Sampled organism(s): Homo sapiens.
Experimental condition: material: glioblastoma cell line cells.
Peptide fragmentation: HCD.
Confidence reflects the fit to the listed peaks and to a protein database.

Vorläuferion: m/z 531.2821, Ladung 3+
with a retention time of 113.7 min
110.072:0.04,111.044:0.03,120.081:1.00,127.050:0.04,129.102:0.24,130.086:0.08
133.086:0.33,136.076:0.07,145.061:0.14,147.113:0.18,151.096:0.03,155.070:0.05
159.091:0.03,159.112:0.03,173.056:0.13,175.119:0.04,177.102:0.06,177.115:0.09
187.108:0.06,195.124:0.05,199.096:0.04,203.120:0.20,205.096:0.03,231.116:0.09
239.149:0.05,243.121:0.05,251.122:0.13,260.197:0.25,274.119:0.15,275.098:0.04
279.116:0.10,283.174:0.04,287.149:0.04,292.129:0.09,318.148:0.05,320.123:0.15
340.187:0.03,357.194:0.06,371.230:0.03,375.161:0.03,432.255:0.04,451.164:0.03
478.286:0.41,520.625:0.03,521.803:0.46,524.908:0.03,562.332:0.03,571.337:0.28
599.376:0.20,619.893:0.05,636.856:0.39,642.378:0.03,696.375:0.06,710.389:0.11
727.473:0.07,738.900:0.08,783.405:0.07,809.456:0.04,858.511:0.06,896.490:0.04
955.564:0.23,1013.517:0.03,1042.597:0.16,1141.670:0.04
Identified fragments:
Imm-F: 120.08
y1-H2O: 129.10
y1-NH3: 130.09
a2: 145.06
y1: 147.11
int. VS-CO: 159.11
b2: 173.06
int. GF-CO: 177.10
int. VS: 187.11
y3^2: 195.12
int. MV-CO: 203.12
int. GF: 205.10
int. MV: 231.12
int. FM-CO: 251.12
y2: 260.20
int. FM: 279.12
a3: 292.13
int. MVS: 318.15
b3: 320.12
int. PLE: 340.19
int. PMK: 357.19
y3-H2O: 371.23
b4: 451.16
y8^2: 478.29
y9^2: 521.80
y10-H2O^2: 562.33
y10^2: 571.34
y5: 599.38
y11^2: 636.86
int. PMKPLE: 696.38
y12^2: 710.39
y6: 727.47
y13^2: 738.90
y7: 858.51
y8: 955.56
y9: 1042.60
y10: 1141.67
Best match: N[Deamidated]GFMVSPMKPLEIK (0.99)
Mods: deamidation on N1; Chemical formula: C72H118N16O20S2; Theoretical neutral mass: 1590.8150 Da; Precursor error: +6.0 ppm; Organism: Homo sapiens; Order not fixed by the main ion series: P10-L11